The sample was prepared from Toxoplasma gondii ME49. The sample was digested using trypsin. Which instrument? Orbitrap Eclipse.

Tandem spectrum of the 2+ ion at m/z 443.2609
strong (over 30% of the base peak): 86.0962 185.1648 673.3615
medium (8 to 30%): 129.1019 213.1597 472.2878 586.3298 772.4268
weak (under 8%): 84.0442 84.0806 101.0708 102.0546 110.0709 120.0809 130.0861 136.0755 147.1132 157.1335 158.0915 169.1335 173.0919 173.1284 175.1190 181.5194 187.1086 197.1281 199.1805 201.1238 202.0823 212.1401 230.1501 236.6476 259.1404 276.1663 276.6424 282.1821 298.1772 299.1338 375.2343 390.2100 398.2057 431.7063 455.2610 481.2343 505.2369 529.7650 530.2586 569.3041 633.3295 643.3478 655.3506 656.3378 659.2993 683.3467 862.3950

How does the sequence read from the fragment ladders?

A neutral mass of 884.507 Da follows from the precursor at m/z 443.2609 with charge 2+.

Reading the y ions from the C-terminus, with water plus a proton (19.018) as the start:
y1 175.1190: +156.1012 = R
y2 276.1663: +101.0473 = T
y3 375.2343: +99.0680 = V
y4 472.2878: +97.0535 = P
y5 586.3298: +114.0420 = N
y6 673.3615: +87.0317 = S
y7 772.4268: +99.0653 = V
Delta (MH+ - last y): 113.09 = L/I

Sequence matched: IVSNPVTR (theoretical mass 884.508 Da). Telling L from I takes more than these masses.

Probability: 99%
Peaks accounted for: y1 175.1190, y2 276.1663, y3 375.2343, y4 472.2878, y4++ 236.6476, y5 586.3298, y6 673.3615, y7 772.4268, b2 213.1597, y1-NH3 158.0915, y2-NH3 259.1404, y4-NH3 455.2610, y5-NH3 569.3041, y6-H2O 655.3506, y6-NH3 656.3378, b3-H2O 282.1821, a2 185.1648, internal PV-CO 169.1335, internal VT-CO 173.1284, internal VS 187.1086, internal PV 197.1281, internal VT 201.1238, internal SN 202.0823, internal PVT 298.1772, internal SNP 299.1338, internal VSNP 398.2057, imm L/I 86.0962